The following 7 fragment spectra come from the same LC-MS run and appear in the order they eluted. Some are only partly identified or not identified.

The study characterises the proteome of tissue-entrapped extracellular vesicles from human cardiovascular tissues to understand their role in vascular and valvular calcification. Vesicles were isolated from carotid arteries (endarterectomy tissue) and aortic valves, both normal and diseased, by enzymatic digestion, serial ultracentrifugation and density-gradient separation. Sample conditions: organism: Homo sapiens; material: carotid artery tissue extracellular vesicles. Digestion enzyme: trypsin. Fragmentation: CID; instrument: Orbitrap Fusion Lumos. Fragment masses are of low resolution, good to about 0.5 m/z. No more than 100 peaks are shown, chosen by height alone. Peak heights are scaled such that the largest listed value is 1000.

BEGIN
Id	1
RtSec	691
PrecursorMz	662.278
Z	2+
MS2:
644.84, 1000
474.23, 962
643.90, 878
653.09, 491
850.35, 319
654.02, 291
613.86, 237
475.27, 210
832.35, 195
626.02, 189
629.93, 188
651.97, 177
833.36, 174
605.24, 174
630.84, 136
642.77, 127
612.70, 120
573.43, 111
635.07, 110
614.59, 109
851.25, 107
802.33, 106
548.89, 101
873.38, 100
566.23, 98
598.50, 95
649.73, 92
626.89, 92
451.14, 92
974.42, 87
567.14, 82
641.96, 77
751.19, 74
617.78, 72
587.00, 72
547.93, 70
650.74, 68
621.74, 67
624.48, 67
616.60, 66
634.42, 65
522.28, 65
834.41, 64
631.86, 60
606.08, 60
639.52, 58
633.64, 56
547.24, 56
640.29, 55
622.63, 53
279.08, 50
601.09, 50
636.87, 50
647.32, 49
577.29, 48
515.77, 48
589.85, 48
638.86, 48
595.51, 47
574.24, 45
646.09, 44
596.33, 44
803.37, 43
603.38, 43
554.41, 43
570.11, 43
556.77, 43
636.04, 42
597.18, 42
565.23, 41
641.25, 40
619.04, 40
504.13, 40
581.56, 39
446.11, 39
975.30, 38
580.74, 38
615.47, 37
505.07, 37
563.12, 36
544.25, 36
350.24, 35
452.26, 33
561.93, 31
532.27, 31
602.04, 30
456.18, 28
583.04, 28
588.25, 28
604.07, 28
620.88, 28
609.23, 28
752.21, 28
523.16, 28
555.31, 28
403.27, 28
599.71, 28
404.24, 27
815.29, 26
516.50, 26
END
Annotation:
- 474.23: y4
- 573.43: y5
- 802.33: y7
- 873.38: y8
- 974.42: y9
- 279.08: b2
- 451.14: b4
- 522.28: b5
- 751.19: b7
- 850.35: b8
- 456.18: y4-H2O
- 504.13: b5-H2O
- 832.35: b8-H2O
- 653.09: precursor-H2O^2
- 452.26: b4 13C
- 475.27: y4 13C
- 523.16: b5 13C
- 574.24: y5 13C
- 752.21: b7 13C
- 803.37: y7 13C
- 851.25: b8 13C
- 975.30: y9 13C
Potential peptides: {"M(+31.99)DATANDVPSDR": 0.90}
Formula: C50H82N16O24S
Intensity explained: 31%
From protein: Protein disulfide-isomerase A4 (PDIA4, P13667)

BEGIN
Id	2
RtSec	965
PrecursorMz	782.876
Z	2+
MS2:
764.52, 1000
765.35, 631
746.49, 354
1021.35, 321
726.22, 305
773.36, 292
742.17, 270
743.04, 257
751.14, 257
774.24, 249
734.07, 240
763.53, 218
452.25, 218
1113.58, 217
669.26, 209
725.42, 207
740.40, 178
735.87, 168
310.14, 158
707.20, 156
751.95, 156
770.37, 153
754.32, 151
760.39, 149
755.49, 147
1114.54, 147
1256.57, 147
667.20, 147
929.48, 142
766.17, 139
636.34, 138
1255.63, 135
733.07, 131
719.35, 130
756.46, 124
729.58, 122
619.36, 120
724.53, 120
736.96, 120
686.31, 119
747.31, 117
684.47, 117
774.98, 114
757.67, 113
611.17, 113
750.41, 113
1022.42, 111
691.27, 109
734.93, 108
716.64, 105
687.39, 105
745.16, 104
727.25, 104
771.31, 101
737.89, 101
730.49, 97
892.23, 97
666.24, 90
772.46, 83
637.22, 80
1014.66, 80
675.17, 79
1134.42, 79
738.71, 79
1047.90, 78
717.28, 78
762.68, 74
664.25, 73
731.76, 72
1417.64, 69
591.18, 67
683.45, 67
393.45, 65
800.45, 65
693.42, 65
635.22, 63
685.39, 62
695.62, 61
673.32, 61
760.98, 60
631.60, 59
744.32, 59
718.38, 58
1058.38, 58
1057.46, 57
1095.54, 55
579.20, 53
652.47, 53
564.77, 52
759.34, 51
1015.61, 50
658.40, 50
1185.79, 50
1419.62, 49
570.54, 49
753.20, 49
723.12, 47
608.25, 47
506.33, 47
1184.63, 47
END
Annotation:
- 310.14: y2
- 452.25: y4
- 929.48: y8
- 636.34: b5
- 773.36: b6
- 1113.58: b9
- 1184.63: b10
- 1255.63: b11
- 1095.54: b9-H2O
- 608.25: a5
- 1114.54: b9 13C
Potential peptides: {"TNEQM(+31.99)HQLVAAYK": 0.90}
Formula: C66H105N19O23S
Intensity explained: 12%
From protein: Annexin A6 (ANXA6, P08133)

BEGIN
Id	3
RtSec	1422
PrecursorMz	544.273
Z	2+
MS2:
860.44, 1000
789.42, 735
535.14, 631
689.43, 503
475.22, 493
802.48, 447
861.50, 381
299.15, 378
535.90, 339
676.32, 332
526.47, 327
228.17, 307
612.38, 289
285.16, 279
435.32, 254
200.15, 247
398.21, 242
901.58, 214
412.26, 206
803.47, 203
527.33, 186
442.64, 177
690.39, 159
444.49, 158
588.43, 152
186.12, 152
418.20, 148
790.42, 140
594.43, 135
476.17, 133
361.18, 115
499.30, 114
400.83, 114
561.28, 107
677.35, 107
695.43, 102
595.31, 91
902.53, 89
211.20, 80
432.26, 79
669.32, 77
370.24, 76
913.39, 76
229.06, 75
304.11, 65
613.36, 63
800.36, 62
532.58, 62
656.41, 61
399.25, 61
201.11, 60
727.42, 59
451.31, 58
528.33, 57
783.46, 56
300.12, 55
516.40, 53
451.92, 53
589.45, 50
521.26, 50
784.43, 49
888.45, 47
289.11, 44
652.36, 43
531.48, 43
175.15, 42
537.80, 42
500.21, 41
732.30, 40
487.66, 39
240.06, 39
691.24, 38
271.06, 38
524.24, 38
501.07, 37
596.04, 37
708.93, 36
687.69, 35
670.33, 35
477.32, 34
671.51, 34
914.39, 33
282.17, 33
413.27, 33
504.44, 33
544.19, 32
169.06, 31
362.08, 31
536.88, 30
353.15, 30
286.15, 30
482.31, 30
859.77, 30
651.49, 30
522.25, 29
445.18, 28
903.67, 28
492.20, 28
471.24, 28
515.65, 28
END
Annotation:
- 175.15: y1
- 304.11: y2
- 361.18: y3
- 432.26: y4
- 561.28: y5
- 676.32: y6
- 789.42: y7
- 860.44: y8
- 228.17: b2
- 299.15: b3
- 412.26: b4
- 527.33: b5
- 656.41: b6
- 727.42: b7
- 784.43: b8
- 913.39: b9
- 211.20: b2-NH3
- 282.17: b3-NH3
- 200.15: a2
- 499.30: a5
- 535.14: precursor-H2O^2
- 362.08: y3 13C
- 413.27: b4 13C
- 528.33: b5 13C
- 677.35: y6 13C
- 790.42: y7 13C
- 861.50: y8 13C
- 914.39: b9 13C
Potential peptides: {"NLALDEAGQ(+0.98)R": 0.99}
Formula: C44H74N14O18
Intensity explained: 44%
From protein: Plasma membrane ascorbate-dependent reductase CYBRD1 (CYBRD1, Q53TN4)

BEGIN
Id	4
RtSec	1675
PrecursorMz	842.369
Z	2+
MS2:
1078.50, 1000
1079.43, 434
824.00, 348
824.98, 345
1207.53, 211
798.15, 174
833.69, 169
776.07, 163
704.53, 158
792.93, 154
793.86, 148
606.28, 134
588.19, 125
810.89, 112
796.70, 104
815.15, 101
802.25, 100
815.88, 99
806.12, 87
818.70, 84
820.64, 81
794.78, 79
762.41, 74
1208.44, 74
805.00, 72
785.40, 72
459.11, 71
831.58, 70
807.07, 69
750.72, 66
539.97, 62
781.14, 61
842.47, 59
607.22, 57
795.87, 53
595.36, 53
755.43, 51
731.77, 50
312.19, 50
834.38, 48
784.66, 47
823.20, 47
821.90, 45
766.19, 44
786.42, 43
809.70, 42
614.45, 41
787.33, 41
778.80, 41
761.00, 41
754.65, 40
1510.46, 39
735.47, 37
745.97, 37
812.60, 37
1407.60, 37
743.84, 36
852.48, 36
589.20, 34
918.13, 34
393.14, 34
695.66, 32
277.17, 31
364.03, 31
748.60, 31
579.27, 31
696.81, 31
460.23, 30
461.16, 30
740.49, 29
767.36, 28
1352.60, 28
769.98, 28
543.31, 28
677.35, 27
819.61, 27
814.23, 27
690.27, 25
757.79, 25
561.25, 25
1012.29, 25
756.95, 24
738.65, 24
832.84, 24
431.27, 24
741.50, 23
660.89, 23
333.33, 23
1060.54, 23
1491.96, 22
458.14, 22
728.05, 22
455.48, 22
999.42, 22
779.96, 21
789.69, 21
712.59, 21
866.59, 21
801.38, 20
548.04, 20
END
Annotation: none made
Potential peptides: not identified

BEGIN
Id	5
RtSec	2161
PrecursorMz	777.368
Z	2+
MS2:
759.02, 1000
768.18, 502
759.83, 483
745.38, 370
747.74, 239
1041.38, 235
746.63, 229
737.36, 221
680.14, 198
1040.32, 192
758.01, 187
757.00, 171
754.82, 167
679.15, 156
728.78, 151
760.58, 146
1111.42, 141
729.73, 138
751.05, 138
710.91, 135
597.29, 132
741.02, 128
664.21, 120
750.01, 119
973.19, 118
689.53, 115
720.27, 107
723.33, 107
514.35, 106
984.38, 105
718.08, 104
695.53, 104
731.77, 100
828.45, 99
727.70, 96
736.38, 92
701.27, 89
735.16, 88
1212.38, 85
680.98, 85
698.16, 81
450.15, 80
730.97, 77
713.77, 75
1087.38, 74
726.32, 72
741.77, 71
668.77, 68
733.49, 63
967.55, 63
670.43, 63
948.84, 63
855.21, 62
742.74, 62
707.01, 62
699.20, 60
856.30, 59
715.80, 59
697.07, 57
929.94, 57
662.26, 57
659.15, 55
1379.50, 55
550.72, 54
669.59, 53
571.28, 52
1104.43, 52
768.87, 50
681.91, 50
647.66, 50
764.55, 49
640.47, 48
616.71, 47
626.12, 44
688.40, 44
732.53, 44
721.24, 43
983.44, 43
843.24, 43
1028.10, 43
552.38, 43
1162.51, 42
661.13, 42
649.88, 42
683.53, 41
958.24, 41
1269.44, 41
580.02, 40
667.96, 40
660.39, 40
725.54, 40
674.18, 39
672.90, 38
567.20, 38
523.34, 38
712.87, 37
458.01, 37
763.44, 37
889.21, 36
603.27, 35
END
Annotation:
- 450.15: y4
- 597.29: y5
- 726.32: y6
- 855.21: y7
- 983.44: y8
- 1040.32: y9
- 1111.42: y10
- 1212.38: y11
- 664.21: y12^2
- 514.35: b5
- 571.28: b6
- 828.45: b8
- 1104.43: b10
- 1379.50: b13
- 1087.38: b10-NH3
- 768.18: precursor-H2O^2
Potential peptides: {"ILDTAGQEEFGAM(+15.99)R": 0.99}
Formula: C65H104N18O24S
Intensity explained: 18%

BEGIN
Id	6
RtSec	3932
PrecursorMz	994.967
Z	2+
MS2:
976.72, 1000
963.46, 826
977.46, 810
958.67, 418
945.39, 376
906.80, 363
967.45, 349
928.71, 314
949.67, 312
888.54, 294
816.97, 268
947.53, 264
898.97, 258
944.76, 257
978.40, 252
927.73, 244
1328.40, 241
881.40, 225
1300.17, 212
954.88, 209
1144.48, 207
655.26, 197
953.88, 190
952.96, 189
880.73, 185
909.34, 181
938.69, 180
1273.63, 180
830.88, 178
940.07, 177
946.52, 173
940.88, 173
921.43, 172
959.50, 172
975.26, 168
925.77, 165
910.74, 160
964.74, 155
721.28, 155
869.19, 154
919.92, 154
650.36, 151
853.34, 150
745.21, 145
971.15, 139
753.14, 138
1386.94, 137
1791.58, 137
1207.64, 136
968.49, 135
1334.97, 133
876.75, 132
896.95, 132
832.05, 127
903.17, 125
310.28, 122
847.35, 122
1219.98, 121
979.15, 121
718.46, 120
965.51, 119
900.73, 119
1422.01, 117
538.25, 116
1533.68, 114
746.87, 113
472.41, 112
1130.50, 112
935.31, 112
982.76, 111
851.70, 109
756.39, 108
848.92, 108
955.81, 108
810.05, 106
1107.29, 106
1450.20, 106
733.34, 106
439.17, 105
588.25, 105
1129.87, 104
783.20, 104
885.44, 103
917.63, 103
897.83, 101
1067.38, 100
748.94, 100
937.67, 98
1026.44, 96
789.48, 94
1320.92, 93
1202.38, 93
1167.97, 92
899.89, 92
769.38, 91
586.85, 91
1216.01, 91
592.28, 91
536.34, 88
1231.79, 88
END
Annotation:
- 310.28: y2
- 439.17: y3
- 655.26: y5
- 756.39: y6
- 1144.48: y9
- 1273.63: y10
- 1533.68: b13-NH3
Potential peptides: {"QNVQVFEFQLTSEEM(+31.99)K": 0.35}

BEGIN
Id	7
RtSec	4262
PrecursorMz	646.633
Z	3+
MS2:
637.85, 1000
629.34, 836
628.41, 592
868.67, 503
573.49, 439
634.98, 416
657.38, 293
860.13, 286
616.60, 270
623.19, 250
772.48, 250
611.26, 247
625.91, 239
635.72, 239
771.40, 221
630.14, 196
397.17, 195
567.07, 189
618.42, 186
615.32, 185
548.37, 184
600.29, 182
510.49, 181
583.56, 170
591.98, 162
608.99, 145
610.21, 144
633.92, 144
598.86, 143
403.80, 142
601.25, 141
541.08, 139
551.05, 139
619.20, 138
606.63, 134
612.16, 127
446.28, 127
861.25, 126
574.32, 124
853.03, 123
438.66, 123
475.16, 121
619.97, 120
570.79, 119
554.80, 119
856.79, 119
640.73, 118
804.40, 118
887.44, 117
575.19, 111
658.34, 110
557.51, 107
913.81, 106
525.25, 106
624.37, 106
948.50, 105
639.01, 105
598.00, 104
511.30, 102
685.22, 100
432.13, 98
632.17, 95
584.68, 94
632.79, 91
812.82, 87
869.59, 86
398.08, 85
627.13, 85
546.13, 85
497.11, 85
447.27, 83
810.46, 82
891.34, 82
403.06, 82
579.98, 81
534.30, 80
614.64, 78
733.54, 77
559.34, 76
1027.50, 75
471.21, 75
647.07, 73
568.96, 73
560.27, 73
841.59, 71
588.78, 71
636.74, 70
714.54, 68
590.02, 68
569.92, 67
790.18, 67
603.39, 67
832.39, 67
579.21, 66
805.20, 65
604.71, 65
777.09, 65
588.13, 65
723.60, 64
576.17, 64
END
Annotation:
- 657.38: y5
- 804.40: y6
- 891.34: y7
- 948.50: y8
- 868.67: y15^2
- 853.03: b15^2
- 397.17: y3 or b4
- 771.40: y13^2 or b14^2
- 658.34: y5 13C
Potential peptides: {"TTPPM(+31.99)LDSDGSFFLYSK": 0.70}